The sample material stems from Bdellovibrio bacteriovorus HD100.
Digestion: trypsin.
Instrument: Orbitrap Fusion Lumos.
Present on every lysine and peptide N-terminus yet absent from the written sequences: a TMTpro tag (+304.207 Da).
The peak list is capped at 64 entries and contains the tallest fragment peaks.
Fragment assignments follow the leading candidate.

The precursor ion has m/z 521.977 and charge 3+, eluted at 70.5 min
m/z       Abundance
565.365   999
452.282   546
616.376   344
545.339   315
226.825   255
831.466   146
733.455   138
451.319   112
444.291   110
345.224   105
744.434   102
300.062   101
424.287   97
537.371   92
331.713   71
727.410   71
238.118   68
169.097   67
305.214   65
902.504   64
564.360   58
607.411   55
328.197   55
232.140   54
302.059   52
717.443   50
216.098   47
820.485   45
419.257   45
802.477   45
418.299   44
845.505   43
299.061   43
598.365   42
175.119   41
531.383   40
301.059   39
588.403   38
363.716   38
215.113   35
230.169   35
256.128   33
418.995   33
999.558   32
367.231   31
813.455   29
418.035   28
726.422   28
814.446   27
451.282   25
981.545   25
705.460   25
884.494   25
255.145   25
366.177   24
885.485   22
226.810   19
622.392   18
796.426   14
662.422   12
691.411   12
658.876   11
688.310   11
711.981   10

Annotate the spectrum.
{"175.119": "y1", "232.140": "y2", "345.224": "y3", "444.291": "y4", "545.339": "y5", "616.376": "y6", "744.434": "y7", "831.466": "y8", "902.504": "y9", "999.558": "y10", "452.282": "b1", "565.365": "b2", "662.422": "b3", "733.455": "b4", "820.485": "b5", "215.113": "y2-NH3", "328.197": "y3-NH3", "598.365": "y6-H2O", "726.422": "y7-H2O", "727.410": "y7-NH3", "363.716": "y7-H2O++", "813.455": "y8-H2O", "814.446": "y8-NH3", "884.494": "y9-H2O", "885.485": "y9-NH3", "981.545": "y10-H2O", "802.477": "b5-H2O", "424.287": "a1", "537.371": "a2", "705.460": "a4", "169.097": "int(PA)", "216.098": "int(SQ)", "238.118": "int(PAS-H2O)", "256.128": "int(PAS)", "305.214": "cleaved tag"}

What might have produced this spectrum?
FIPASQATVLGR
Posterior probability: 0.99
Probable co-eluting peptide: IIGEQLGVK/3 at m/z 522.34, with y1 451.319, b2 531.383, b3 588.403, y3 607.411, b4 717.443, b5 845.505